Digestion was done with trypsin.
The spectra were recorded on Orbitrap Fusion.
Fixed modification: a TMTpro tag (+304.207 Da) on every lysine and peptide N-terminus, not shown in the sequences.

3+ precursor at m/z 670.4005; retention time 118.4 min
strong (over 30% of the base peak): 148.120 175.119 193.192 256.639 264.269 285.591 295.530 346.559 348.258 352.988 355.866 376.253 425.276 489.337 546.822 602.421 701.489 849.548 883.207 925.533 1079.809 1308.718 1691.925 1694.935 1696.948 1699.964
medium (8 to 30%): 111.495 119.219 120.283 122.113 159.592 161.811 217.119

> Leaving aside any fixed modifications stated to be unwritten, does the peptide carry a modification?
No reportable modification.

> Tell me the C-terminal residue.
It is arginine (R).

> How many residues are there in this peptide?
Residues: 12.

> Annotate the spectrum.
y1 at 175.119; y4 at 849.548; y4²⁺ at 425.276; y6²⁺ at 546.822; y8 at 1308.718; b1 at 376.253; b2 at 489.337; b3 at 602.421; b4 at 701.489; a1 at 348.258

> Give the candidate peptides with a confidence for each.
ALLVTDQDEKLR (confidence 99%)